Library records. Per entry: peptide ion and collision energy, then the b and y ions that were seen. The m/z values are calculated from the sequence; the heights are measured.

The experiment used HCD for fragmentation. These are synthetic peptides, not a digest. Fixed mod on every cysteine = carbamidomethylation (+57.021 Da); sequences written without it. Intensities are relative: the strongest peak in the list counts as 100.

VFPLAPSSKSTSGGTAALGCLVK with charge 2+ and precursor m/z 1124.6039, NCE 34
147.113 8 y_1
246.181 11 y_2
247.144 36 b_2
344.197 36 b_3
359.265 9 y_3
457.281 11 b_4
519.296 10 y_4
528.318 18 b_5
576.317 29 y_5
689.401 15 y_6
725.390 5 y_15++
760.439 13 y_7
812.422 7 y_17++
831.476 7 y_8
860.949 67 y_18++
896.467 34 y_19++
989.545 9 y_10
1001.536 100 y_21++
1002.017 38 b_21++
1046.566 21 y_11
1075.070 10 y_22++
1133.598 16 y_12
1234.646 16 y_13
1321.678 34 y_14
1449.773 9 y_15
1536.805 9 y_16
1623.837 7 y_17
1720.890 58 y_18
1791.927 9 y_19

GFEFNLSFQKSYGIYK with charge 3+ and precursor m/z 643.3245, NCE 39
147.113 59 y_1
205.097 81 b_2
310.176 100 y_2
334.140 9 b_3
423.260 7 y_3
429.740 2 y_7++
480.282 31 y_4
481.208 1 b_4
493.769 1 y_8++
567.303 5 y_9++
595.251 1 b_5
610.819 10 y_10++
643.345 27 y_5
667.361 5 y_11++
708.335 1 b_6
724.383 3 y_12++
730.377 43 y_6
797.917 2 y_13++
858.472 23 y_7
942.436 1 b_8
986.531 9 y_8
1133.599 10 y_9
1220.631 16 y_10
1333.715 4 y_11
1447.758 2 y_12

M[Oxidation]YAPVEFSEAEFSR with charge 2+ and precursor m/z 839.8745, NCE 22
175.119 1 y_1
262.151 2 y_2
311.106 48 b_2
382.143 79 b_3
409.219 4 y_3
479.196 1 b_4
538.262 2 y_4
578.264 5 b_5
609.299 3 y_5
649.307 19 y_11++
684.825 18 y_12++
707.307 4 b_6
738.342 2 y_6
766.357 1 y_13++
825.374 8 y_7
854.375 3 b_7
941.407 1 b_8
972.442 9 y_8
1070.450 1 b_9
1101.485 11 y_9
1141.487 1 b_10
1200.553 2 y_10
1270.530 1 b_11
1297.606 100 y_11
1368.643 13 y_12
1417.598 1 b_12
1504.630 1 b_13
1531.706 1 y_13

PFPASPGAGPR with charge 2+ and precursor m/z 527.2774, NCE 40
175.119 49 y_1
245.128 25 b_2
272.172 7 y_2
277.656 6 y_6++
321.172 5 y_7++
329.193 4 y_3
405.217 20 y_9++
457.252 10 y_5
554.305 43 y_6
641.337 40 y_7
712.374 35 y_8
809.426 100 y_9

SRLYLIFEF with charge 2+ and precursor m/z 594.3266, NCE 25
166.086 52 y_1
295.129 12 y_2
442.197 15 y_3
447.266 6 b_7++
511.787 4 b_8++
520.288 5 b_4
633.372 24 b_5
746.456 100 b_6
893.524 87 b_7
1022.567 55 b_8

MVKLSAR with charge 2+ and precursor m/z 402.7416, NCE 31
175.119 20 y_1
231.116 9 b_2
246.156 3 y_2
287.687 25 y_5++
333.188 28 y_3
337.221 8 y_6++
359.211 1 b_3
446.272 73 y_4
472.295 3 b_4
559.327 1 b_5
574.367 100 y_5
673.436 20 y_6

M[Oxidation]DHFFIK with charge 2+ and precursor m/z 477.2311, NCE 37
147.113 100 y_1
260.197 27 y_2
263.070 9 b_2
346.200 22 y_5++
400.129 42 b_3
403.713 8 y_6++
407.265 18 y_3
547.197 55 b_4
554.334 24 y_4
691.393 12 y_5
694.265 33 b_5
806.420 4 y_6

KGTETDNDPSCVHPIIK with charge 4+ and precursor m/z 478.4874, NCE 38
147.113 67 y_1
186.124 15 b_2
187.144 7 y_3++
235.670 15 y_4++
260.197 48 y_2
287.171 17 b_3
304.200 6 y_5++
350.864 14 y_9+++
373.281 12 y_3
416.214 36 b_4
433.749 12 y_7++
470.334 100 y_4
477.266 30 y_8++
499.245 37 y_13+++
517.262 16 b_5
525.792 35 y_9++
607.393 25 y_5
632.289 54 b_6
706.461 14 y_6
746.332 23 b_7
866.492 23 y_7
953.524 34 y_8
1050.576 6 y_9

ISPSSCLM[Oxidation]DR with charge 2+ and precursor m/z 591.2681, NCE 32
175.119 8 y_1
201.123 11 b_2
290.146 1 y_2
355.652 1 y_5++
437.181 3 y_3
472.240 2 b_5
491.210 100 y_8++
534.726 13 y_9++
550.265 6 y_4
710.296 7 y_5
797.328 25 y_6
884.360 32 y_7
981.413 24 y_8
1068.445 6 y_9

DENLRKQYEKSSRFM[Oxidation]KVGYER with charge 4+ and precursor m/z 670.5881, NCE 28
175.119 85 y_1
245.077 23 b_2
359.120 8 b_3
442.733 26 b_7++
501.929 12 y_12+++
524.265 34 b_8++
544.944 7 y_13+++
545.613 12 b_13+++
588.786 29 b_9++
599.298 61 y_14+++
623.315 17 y_5
628.305 11 b_5
641.984 6 y_15+++
644.827 24 y_10++
652.833 59 b_10++
684.683 16 y_16+++
686.346 16 b_16+++
688.343 75 y_11++
736.716 17 y_17+++
752.390 64 y_12++
756.400 26 b_6
774.411 24 y_18+++
812.425 59 y_19+++
816.912 41 y_13++
835.745 28 b_20+++
855.439 11 y_20+++
898.443 100 y_14++
898.445 100 y_7